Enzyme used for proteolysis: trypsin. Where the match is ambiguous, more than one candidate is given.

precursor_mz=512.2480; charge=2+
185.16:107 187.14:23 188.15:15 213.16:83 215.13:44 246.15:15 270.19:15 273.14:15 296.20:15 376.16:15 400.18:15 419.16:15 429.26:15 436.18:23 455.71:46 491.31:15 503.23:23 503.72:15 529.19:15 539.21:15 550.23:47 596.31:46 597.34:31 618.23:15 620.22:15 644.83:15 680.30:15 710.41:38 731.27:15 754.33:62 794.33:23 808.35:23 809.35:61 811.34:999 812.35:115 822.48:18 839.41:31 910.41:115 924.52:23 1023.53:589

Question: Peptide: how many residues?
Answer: Peptide length = 9 residues.

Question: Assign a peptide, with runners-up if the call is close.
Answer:
1. IVGGFNC(cam)EK (high, 99%)

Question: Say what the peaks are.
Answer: a2 185.16 | y3-NH3 419.16 | y3 436.18 | y8^2+ 455.71 | y4 550.23 | y6 754.33 | y7-NH3 794.33 | y7 811.34 | y8 910.41

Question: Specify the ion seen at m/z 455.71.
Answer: The peak at m/z 455.71 comes from y8^2+, that is, the last 8 residues (VGGFNCEK), charge 2+.

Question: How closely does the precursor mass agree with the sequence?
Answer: Using the theoretical m/z of 512.2500, one obtains an error of -4.0 ppm.

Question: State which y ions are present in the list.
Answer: y3, y4, y6, y7 and y8.

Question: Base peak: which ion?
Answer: m/z 811.34: y7, the last 7 residues (GGFNCEK), charge 1+.